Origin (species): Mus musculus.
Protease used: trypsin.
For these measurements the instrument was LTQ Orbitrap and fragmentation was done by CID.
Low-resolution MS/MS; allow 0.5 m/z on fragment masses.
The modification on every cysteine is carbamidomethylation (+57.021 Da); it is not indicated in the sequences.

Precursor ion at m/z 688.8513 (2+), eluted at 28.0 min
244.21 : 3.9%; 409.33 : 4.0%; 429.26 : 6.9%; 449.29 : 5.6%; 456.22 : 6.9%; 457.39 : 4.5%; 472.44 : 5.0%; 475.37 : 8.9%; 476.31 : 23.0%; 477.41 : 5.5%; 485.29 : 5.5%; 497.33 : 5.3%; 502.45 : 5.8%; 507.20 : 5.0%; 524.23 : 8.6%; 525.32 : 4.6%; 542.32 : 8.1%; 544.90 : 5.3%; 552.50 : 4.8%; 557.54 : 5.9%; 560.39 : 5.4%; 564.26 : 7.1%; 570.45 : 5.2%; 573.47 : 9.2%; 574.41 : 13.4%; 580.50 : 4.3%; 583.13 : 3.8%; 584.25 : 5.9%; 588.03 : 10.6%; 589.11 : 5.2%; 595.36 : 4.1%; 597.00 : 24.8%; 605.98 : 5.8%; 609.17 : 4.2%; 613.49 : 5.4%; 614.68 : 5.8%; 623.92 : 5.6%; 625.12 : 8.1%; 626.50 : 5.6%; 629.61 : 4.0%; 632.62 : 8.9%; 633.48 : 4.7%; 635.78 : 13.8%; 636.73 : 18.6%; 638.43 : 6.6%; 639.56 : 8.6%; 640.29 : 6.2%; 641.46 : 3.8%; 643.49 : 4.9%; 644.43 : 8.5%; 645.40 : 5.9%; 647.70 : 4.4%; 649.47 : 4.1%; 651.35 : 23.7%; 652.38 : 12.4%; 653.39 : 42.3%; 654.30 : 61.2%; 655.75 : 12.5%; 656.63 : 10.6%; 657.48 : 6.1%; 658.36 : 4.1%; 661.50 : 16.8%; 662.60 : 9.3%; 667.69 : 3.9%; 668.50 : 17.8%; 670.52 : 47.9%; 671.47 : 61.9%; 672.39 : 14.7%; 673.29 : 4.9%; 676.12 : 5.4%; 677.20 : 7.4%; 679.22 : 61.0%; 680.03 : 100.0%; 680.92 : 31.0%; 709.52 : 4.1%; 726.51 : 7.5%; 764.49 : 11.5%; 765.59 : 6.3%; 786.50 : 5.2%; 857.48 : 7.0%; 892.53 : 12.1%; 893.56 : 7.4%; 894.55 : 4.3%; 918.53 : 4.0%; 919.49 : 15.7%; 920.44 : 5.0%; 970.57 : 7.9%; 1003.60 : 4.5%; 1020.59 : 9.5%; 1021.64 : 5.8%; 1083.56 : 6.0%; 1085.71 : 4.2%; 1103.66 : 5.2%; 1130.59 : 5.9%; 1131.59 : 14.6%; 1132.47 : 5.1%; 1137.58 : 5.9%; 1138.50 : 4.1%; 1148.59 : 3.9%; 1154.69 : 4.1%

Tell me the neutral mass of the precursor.
By the relation M = (m/z − 1.00728) × 2, M is 1375.688 Da.

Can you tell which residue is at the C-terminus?
K (lysine).

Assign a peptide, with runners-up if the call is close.
LATAQQLSDSSQK
Certainty: 0.99

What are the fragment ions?
* 449.29 = y4
* 564.26 = y5
* 651.35 = y6
* 764.49 = y7
* 892.53 = y8
* 1020.59 = y9
* 597.00 = y11^2+
* 632.62 = y12^2+
* 485.29 = b5
* 613.49 = b6
* 726.51 = b7
* 588.03 = y11-18^2+
* 595.36 = b6-18
* 709.52 = b7-17
* 680.03 = precursor-18^2+
* 652.38 = y6 isotope
* 765.59 = y7 isotope
* 893.56 = y8 isotope
* 1021.64 = y9 isotope

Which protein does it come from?
Rho GTPase-activating protein 20 (Arhgap20, Q6IFT4), residues 314 to 326.

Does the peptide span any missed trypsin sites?
No site was missed.